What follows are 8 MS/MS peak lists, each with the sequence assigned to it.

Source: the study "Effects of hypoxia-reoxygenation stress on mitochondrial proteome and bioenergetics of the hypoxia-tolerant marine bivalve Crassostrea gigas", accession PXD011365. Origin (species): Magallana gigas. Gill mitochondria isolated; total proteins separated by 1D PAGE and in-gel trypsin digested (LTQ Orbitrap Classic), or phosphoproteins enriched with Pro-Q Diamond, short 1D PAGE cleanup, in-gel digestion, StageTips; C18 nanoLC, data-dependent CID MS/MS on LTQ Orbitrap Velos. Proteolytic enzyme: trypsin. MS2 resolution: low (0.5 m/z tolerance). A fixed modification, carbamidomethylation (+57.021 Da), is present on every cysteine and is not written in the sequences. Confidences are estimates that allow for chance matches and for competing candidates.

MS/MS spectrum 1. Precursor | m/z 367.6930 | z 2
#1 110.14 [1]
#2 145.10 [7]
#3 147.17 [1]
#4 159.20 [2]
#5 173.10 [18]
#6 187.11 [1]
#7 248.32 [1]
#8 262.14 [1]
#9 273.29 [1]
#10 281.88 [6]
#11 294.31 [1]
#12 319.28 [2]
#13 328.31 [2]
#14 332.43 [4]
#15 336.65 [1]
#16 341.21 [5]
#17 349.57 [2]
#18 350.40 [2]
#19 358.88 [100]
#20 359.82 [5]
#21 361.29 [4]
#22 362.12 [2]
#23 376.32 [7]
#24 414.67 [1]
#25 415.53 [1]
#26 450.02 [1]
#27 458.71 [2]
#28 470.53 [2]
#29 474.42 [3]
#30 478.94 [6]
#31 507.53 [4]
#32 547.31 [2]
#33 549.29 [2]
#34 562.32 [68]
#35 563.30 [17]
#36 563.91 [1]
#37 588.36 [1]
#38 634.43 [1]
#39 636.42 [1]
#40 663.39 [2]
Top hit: ATWGATK
Estimated confidence: fairly confident, 90%
Runners-up: none
Modified residues: none
Molecular formula: C33H51N9O10
Calculated mass: 733.3759 Da
Cleavages seen: 3 of 6
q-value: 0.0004
Peak labels:
#1 110.14 [1] n/a
#2 145.10 [7] a2
#3 147.17 [1] n/a
#4 159.20 [2] n/a
#5 173.10 [18] b2
#6 187.11 [1] n/a
#7 248.32 [1] n/a
#8 262.14 [1] n/a
#9 273.29 [1] n/a
#10 281.88 [6] y5(2+)
#11 294.31 [1] n/a
#12 319.28 [2] n/a
#13 328.31 [2] n/a
#14 332.43 [4] y6(2+)
#15 336.65 [1] n/a
#16 341.21 [5] b3-H2O
#17 349.57 [2] n/a
#18 350.40 [2] n/a
#19 358.88 [100] precursor-H2O(2+)
#20 359.82 [5] n/a
#21 361.29 [4] n/a
#22 362.12 [2] n/a
#23 376.32 [7] y4
#24 414.67 [1] n/a
#25 415.53 [1] n/a
#26 450.02 [1] n/a
#27 458.71 [2] n/a
#28 470.53 [2] n/a
#29 474.42 [3] n/a
#30 478.94 [6] n/a
#31 507.53 [4] n/a
#32 547.31 [2] n/a
#33 549.29 [2] n/a
#34 562.32 [68] y5
#35 563.30 [17] y5+i
#36 563.91 [1] n/a
#37 588.36 [1] n/a
#38 634.43 [1] n/a
#39 636.42 [1] n/a
#40 663.39 [2] n/a

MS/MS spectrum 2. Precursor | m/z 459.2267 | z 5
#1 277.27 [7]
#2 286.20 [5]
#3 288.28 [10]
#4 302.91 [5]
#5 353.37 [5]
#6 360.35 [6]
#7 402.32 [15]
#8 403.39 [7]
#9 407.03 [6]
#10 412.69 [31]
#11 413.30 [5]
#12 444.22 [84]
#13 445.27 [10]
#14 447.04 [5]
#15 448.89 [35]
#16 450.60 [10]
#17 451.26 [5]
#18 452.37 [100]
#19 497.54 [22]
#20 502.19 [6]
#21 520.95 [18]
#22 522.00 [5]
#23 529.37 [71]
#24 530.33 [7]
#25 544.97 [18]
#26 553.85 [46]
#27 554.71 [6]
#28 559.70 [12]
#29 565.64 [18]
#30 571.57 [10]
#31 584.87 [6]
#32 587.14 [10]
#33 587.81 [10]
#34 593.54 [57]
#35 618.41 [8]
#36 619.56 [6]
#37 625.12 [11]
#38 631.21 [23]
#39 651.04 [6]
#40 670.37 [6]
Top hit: KECYFHQLESDKPDLNLR
Estimated confidence: confident, 99%
Runners-up: none
Modified residues: only the fixed ones
Molecular formula: C100H154N28O32S
Calculated mass: 2291.1005 Da
Cleavages seen: 5 of 17
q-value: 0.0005
Peak labels:
#1 277.27 [7] n/a
#2 286.20 [5] n/a
#3 288.28 [10] y2
#4 302.91 [5] n/a
#5 353.37 [5] n/a
#6 360.35 [6] n/a
#7 402.32 [15] y3
#8 403.39 [7] n/a
#9 407.03 [6] n/a
#10 412.69 [31] b9(3+)
#11 413.30 [5] n/a
#12 444.22 [84] n/a
#13 445.27 [10] n/a
#14 447.04 [5] n/a
#15 448.89 [35] n/a
#16 450.60 [10] n/a
#17 451.26 [5] n/a
#18 452.37 [100] n/a
#19 497.54 [22] n/a
#20 502.19 [6] n/a
#21 520.95 [18] n/a
#22 522.00 [5] n/a
#23 529.37 [71] y9(2+)
#24 530.33 [7] n/a
#25 544.97 [18] n/a
#26 553.85 [46] b8(2+)
#27 554.71 [6] n/a
#28 559.70 [12] n/a
#29 565.64 [18] n/a
#30 571.57 [10] y14(3+)
#31 584.87 [6] n/a
#32 587.14 [10] n/a
#33 587.81 [10] n/a
#34 593.54 [57] b14(3+) or y10(2+)
#35 618.41 [8] b9(2+)
#36 619.56 [6] n/a
#37 625.12 [11] n/a
#38 631.21 [23] b15(3+)
#39 651.04 [6] n/a
#40 670.37 [6] n/a

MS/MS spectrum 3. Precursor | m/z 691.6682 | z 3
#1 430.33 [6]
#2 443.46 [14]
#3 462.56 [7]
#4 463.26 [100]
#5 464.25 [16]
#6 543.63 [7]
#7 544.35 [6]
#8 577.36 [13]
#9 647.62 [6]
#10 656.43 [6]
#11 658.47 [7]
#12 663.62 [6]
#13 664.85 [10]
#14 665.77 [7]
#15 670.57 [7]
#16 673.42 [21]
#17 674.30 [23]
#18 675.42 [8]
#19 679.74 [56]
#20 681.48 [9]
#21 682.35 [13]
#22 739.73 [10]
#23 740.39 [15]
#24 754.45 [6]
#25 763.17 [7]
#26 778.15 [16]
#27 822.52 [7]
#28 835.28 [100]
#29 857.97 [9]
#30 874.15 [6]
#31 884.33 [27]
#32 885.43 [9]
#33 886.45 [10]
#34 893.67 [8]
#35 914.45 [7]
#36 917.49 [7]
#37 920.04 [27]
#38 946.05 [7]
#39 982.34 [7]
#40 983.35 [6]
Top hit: LGADPNIGDEYSTYFAIAR
Estimated confidence: fairly confident, 90%
Runners-up: none
Modified residues: none
Molecular formula: C93H137N23O31
Calculated mass: 2071.9851 Da
Cleavages seen: 7 of 18
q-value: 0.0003
Peak labels:
#1 430.33 [6] y4
#2 443.46 [14] n/a
#3 462.56 [7] n/a
#4 463.26 [100] n/a
#5 464.25 [16] n/a
#6 543.63 [7] n/a
#7 544.35 [6] n/a
#8 577.36 [13] y5
#9 647.62 [6] n/a
#10 656.43 [6] n/a
#11 658.47 [7] n/a
#12 663.62 [6] n/a
#13 664.85 [10] n/a
#14 665.77 [7] n/a
#15 670.57 [7] n/a
#16 673.42 [21] n/a
#17 674.30 [23] n/a
#18 675.42 [8] n/a
#19 679.74 [56] n/a
#20 681.48 [9] b7
#21 682.35 [13] n/a
#22 739.73 [10] n/a
#23 740.39 [15] y6
#24 754.45 [6] n/a
#25 763.17 [7] n/a
#26 778.15 [16] n/a
#27 822.52 [7] b15(2+)
#28 835.28 [100] n/a
#29 857.97 [9] b16(2+)
#30 874.15 [6] n/a
#31 884.33 [27] n/a
#32 885.43 [9] n/a
#33 886.45 [10] n/a
#34 893.67 [8] n/a
#35 914.45 [7] b17(2+)
#36 917.49 [7] n/a
#37 920.04 [27] n/a
#38 946.05 [7] n/a
#39 982.34 [7] b10
#40 983.35 [6] n/a

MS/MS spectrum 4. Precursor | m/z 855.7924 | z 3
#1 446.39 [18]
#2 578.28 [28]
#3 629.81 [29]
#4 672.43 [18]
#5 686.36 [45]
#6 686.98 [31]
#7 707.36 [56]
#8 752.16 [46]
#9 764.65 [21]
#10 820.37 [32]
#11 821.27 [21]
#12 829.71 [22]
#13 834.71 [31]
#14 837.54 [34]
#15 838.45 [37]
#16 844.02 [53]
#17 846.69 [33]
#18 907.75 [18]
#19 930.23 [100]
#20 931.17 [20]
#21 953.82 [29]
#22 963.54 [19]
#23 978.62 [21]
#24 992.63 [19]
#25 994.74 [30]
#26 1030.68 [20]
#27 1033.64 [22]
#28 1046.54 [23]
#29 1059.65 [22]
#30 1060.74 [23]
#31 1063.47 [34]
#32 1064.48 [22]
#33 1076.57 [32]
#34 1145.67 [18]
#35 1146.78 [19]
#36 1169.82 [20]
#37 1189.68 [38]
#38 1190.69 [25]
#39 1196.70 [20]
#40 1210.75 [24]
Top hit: LPTPELAQLLISLLDQLEQDCR
Estimated confidence: fairly confident, 90%
Runners-up: none
Modified residues: only the fixed ones
Molecular formula: C112H189N29O37S
Calculated mass: 2564.3520 Da
Cleavages seen: 7 of 21
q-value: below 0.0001
Peak labels:
#1 446.39 [18] n/a
#2 578.28 [28] y4
#3 629.81 [29] n/a
#4 672.43 [18] n/a
#5 686.36 [45] b13-H2O(2+)
#6 686.98 [31] n/a
#7 707.36 [56] y5
#8 752.16 [46] b14(2+)
#9 764.65 [21] n/a
#10 820.37 [32] y6
#11 821.27 [21] y6+i
#12 829.71 [22] n/a
#13 834.71 [31] n/a
#14 837.54 [34] n/a
#15 838.45 [37] n/a
#16 844.02 [53] n/a
#17 846.69 [33] n/a
#18 907.75 [18] n/a
#19 930.23 [100] b17(2+)
#20 931.17 [20] n/a
#21 953.82 [29] n/a
#22 963.54 [19] b9
#23 978.62 [21] n/a
#24 992.63 [19] n/a
#25 994.74 [30] b18(2+)
#26 1030.68 [20] n/a
#27 1033.64 [22] n/a
#28 1046.54 [23] n/a
#29 1059.65 [22] b10-NH3
#30 1060.74 [23] n/a
#31 1063.47 [34] y8
#32 1064.48 [22] y8+i
#33 1076.57 [32] b10
#34 1145.67 [18] n/a
#35 1146.78 [19] n/a
#36 1169.82 [20] n/a
#37 1189.68 [38] b11
#38 1190.69 [25] b11+i
#39 1196.70 [20] n/a
#40 1210.75 [24] n/a

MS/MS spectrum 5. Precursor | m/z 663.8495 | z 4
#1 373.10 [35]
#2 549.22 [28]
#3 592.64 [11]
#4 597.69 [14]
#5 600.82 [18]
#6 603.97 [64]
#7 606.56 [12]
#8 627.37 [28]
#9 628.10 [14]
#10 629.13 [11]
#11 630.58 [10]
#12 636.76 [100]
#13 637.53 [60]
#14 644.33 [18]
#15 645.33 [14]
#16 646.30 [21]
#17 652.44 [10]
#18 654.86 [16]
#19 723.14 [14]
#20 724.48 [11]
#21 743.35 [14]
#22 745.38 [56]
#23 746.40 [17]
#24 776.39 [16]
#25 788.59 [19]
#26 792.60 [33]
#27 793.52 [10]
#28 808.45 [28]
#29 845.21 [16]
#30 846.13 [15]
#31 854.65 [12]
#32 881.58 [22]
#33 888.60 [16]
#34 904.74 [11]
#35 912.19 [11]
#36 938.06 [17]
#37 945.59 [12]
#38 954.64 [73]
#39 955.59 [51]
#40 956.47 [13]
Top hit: RTVMGVVSDFILHHSEVPVTICR
Estimated confidence: fairly confident, 90%
Runners-up: none
Modified residues: only the fixed ones
Molecular formula: C116H190N34O33S2
Calculated mass: 2651.3676 Da
Cleavages seen: 7 of 22
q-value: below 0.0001
Peak labels:
#1 373.10 [35] y6(2+)
#2 549.22 [28] y4
#3 592.64 [11] n/a
#4 597.69 [14] n/a
#5 600.82 [18] n/a
#6 603.97 [64] n/a
#7 606.56 [12] n/a
#8 627.37 [28] b6-NH3
#9 628.10 [14] n/a
#10 629.13 [11] n/a
#11 630.58 [10] n/a
#12 636.76 [100] b17(3+)
#13 637.53 [60] n/a
#14 644.33 [18] b6
#15 645.33 [14] n/a
#16 646.30 [21] n/a
#17 652.44 [10] n/a
#18 654.86 [16] n/a
#19 723.14 [14] n/a
#20 724.48 [11] y12(2+)
#21 743.35 [14] b7
#22 745.38 [56] y6
#23 746.40 [17] y6+i
#24 776.39 [16] n/a
#25 788.59 [19] n/a
#26 792.60 [33] n/a
#27 793.52 [10] n/a
#28 808.45 [28] n/a
#29 845.21 [16] n/a
#30 846.13 [15] n/a
#31 854.65 [12] y14(2+)
#32 881.58 [22] n/a
#33 888.60 [16] n/a
#34 904.74 [11] n/a
#35 912.19 [11] y15(2+)
#36 938.06 [17] n/a
#37 945.59 [12] b9 or b17-H2O(2+)
#38 954.64 [73] b17(2+)
#39 955.59 [51] n/a
#40 956.47 [13] n/a

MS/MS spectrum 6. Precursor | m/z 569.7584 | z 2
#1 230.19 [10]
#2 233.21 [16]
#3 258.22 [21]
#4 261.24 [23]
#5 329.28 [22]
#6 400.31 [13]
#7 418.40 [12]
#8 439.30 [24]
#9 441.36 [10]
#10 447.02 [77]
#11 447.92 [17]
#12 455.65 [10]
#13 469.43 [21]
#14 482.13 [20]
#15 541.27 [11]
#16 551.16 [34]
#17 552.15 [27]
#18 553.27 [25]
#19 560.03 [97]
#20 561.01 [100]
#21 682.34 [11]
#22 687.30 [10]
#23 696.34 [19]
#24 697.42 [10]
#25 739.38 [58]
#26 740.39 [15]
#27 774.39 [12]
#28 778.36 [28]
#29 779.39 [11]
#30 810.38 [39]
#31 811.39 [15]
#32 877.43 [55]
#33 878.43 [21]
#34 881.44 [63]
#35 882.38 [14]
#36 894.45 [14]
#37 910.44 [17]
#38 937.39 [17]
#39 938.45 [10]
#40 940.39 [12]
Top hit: WAAAGEAFCR
Estimated confidence: confident, 99%
Runners-up: none
Modified residues: only the fixed ones
Molecular formula: C50H71N15O14S
Calculated mass: 1137.5026 Da
Cleavages seen: 6 of 9
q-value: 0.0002
Protein match: Alpha-soluble NSF attachment protein (CGI_10011129, K1P541)
Residues: 57-66
Peak labels:
#1 230.19 [10] a2
#2 233.21 [16] n/a
#3 258.22 [21] b2
#4 261.24 [23] n/a
#5 329.28 [22] b3
#6 400.31 [13] b4
#7 418.40 [12] n/a
#8 439.30 [24] b5-H2O
#9 441.36 [10] y8(2+)
#10 447.02 [77] n/a
#11 447.92 [17] n/a
#12 455.65 [10] n/a
#13 469.43 [21] n/a
#14 482.13 [20] y3
#15 541.27 [11] n/a
#16 551.16 [34] n/a
#17 552.15 [27] n/a
#18 553.27 [25] y4
#19 560.03 [97] n/a
#20 561.01 [100] precursor-H2O(2+)
#21 682.34 [11] y5
#22 687.30 [10] n/a
#23 696.34 [19] n/a
#24 697.42 [10] n/a
#25 739.38 [58] y6
#26 740.39 [15] y6+i
#27 774.39 [12] n/a
#28 778.36 [28] n/a
#29 779.39 [11] n/a
#30 810.38 [39] y7
#31 811.39 [15] y7+i
#32 877.43 [55] n/a
#33 878.43 [21] n/a
#34 881.44 [63] y8
#35 882.38 [14] y8+i
#36 894.45 [14] n/a
#37 910.44 [17] n/a
#38 937.39 [17] n/a
#39 938.45 [10] n/a
#40 940.39 [12] n/a

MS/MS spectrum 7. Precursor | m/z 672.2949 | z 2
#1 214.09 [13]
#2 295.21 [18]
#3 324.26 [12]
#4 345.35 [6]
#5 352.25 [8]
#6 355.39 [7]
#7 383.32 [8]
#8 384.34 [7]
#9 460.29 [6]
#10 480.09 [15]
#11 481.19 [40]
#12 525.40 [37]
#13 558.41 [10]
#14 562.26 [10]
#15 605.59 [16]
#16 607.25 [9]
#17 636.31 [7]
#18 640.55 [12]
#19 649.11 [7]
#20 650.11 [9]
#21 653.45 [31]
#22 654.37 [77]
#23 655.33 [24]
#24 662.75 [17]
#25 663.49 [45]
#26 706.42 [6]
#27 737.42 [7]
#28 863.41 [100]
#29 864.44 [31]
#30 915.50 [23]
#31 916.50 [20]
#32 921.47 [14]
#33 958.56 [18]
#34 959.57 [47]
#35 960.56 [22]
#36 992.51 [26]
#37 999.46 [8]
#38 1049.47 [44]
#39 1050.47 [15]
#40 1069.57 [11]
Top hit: FM(+15.99)WPGFGENSR
Estimated confidence: confident, 99%
Runners-up: none
Modified residues: oxidation on M2
Molecular formula: C61H82N16O17S
Calculated mass: 1342.5765 Da
Cleavages seen: 4 of 10
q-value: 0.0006
Peak labels:
#1 214.09 [13] n/a
#2 295.21 [18] b2
#3 324.26 [12] n/a
#4 345.35 [6] n/a
#5 352.25 [8] n/a
#6 355.39 [7] y6(2+)
#7 383.32 [8] n/a
#8 384.34 [7] n/a
#9 460.29 [6] n/a
#10 480.09 [15] n/a
#11 481.19 [40] b3
#12 525.40 [37] y9(2+)
#13 558.41 [10] n/a
#14 562.26 [10] y5
#15 605.59 [16] n/a
#16 607.25 [9] a5
#17 636.31 [7] n/a
#18 640.55 [12] n/a
#19 649.11 [7] n/a
#20 650.11 [9] n/a
#21 653.45 [31] n/a
#22 654.37 [77] n/a
#23 655.33 [24] n/a
#24 662.75 [17] n/a
#25 663.49 [45] precursor-H2O(2+)
#26 706.42 [6] n/a
#27 737.42 [7] n/a
#28 863.41 [100] y8
#29 864.44 [31] y8+i
#30 915.50 [23] n/a
#31 916.50 [20] n/a
#32 921.47 [14] n/a
#33 958.56 [18] n/a
#34 959.57 [47] n/a
#35 960.56 [22] n/a
#36 992.51 [26] n/a
#37 999.46 [8] n/a
#38 1049.47 [44] y9
#39 1050.47 [15] y9+i
#40 1069.57 [11] n/a

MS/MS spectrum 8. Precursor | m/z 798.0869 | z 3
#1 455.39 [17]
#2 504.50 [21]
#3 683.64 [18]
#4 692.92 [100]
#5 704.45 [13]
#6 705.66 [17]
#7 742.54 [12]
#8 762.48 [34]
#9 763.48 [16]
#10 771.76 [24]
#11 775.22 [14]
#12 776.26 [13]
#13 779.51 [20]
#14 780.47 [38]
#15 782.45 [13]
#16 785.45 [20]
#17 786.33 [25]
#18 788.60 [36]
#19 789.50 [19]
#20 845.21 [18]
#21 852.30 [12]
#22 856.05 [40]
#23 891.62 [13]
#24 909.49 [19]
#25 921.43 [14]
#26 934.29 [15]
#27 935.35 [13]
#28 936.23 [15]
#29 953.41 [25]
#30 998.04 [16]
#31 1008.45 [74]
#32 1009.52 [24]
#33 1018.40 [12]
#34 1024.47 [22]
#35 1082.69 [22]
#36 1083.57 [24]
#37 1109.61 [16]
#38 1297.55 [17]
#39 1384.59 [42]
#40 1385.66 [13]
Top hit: QAAIAAGVQVVPGSDGPVASIEEAR
Estimated confidence: fairly confident, 90%
Runners-up: none
Modified residues: none
Molecular formula: C102H170N30O36
Calculated mass: 2391.2394 Da
Cleavages seen: 7 of 24
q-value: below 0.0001
Peak labels:
#1 455.39 [17] b5 or b10(2+)
#2 504.50 [21] n/a
#3 683.64 [18] n/a
#4 692.92 [100] y14(2+)
#5 704.45 [13] y6
#6 705.66 [17] n/a
#7 742.54 [12] y15(2+)
#8 762.48 [34] n/a
#9 763.48 [16] n/a
#10 771.76 [24] n/a
#11 775.22 [14] y7
#12 776.26 [13] n/a
#13 779.51 [20] n/a
#14 780.47 [38] n/a
#15 782.45 [13] a9
#16 785.45 [20] n/a
#17 786.33 [25] n/a
#18 788.60 [36] n/a
#19 789.50 [19] n/a
#20 845.21 [18] b19(2+)
#21 852.30 [12] n/a
#22 856.05 [40] y17(2+)
#23 891.62 [13] b10-H2O
#24 909.49 [19] b10
#25 921.43 [14] n/a
#26 934.29 [15] y19(2+)
#27 935.35 [13] n/a
#28 936.23 [15] b21-H2O(2+)
#29 953.41 [25] y9-H2O
#30 998.04 [16] n/a
#31 1008.45 [74] b11
#32 1009.52 [24] n/a
#33 1018.40 [12] n/a
#34 1024.47 [22] n/a
#35 1082.69 [22] n/a
#36 1083.57 [24] n/a
#37 1109.61 [16] b24(2+)
#38 1297.55 [17] n/a
#39 1384.59 [42] y14
#40 1385.66 [13] y14+i